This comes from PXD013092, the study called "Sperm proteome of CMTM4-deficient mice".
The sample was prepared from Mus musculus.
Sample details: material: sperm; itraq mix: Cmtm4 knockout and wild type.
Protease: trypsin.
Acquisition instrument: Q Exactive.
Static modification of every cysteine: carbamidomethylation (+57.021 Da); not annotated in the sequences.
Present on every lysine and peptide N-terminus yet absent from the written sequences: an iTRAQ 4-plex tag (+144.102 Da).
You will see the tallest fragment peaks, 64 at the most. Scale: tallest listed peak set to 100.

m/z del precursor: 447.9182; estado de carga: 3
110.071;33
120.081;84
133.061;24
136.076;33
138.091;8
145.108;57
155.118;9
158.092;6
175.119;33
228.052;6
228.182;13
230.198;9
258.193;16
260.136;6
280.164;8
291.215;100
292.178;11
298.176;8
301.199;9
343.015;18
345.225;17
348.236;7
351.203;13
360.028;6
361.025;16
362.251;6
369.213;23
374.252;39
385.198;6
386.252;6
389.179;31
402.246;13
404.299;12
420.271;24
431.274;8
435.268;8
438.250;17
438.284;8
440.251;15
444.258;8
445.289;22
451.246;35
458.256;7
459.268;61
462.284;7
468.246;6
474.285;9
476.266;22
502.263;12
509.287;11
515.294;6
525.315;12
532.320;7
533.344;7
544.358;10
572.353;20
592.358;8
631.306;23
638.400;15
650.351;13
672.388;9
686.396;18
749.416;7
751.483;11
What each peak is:
291.215,y1
120.081,imm F
459.268,b3
145.108,tag ion
374.252,y2-CH4SO
445.289,y3-CH4SO
572.353,b4
686.396,b5
345.225,b2
438.250,y2
258.193,b1
509.287,y3
544.358,a4
230.198,a1
592.358,y4-CH4SO
431.274,a3
Possible sequences:
* LSNLNFAM[+15.9949]K 0.99
Mods: oxidation on M8; Theoretical neutral mass: 1340.7366 Da; Explained intensity: 44%; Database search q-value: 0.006; Source protein: A-kinase anchor protein 3 (Akap3, O88987); Order taken from the database: none